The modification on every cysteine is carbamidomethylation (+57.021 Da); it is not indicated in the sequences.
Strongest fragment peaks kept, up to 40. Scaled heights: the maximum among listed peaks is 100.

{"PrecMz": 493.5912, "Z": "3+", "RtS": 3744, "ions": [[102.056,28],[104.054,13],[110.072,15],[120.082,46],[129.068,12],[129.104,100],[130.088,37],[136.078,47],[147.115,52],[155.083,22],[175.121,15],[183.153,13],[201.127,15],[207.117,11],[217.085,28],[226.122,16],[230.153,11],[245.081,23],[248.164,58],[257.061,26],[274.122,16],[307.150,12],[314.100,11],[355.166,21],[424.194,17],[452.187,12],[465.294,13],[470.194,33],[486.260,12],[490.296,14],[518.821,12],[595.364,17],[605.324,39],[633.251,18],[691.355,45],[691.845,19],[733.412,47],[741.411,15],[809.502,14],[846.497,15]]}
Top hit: PGAEDYIKDLETK
Chance of being right: 99%
Formula: C65H103N15O24 | Error: +14.7 ppm | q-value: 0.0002 | Protein match: Cartilage-associated protein (CRTAP, O75718) | Residues: 192-204 | Protein's organism: Homo sapiens | Observed mass: 1477.752 Da | Termini: one end was not made by the enzyme | Order not shown by the fragments: L10-E11
Annotation: y1-H2O+ = 129.104, y2+ = 248.164, y1+ = 147.115, y6+ = 733.412, imm(Y) = 136.078, y12++ = 691.355, y5+ = 605.324, y1-NH3+ = 130.088, b5+ = 470.194, imm(E) = 102.056, ED-CO internal = 217.085, ED internal = 245.081, b2+ = 155.083, b4+ = 355.166, b3+ = 226.122, y7+ = 846.497, y4+ = 490.296, GA internal = 129.068, b5-H2O+ = 452.187, KDLE internal = 486.260, y2-H2O+ = 230.153

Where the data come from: Organism of origin: Homo sapiens. Recorded for this sample: strain: HK-2; material: cells; treatment: sodium oxalate. The peptides result from digestion with trypsin. Acquired on Q Exactive with HCD.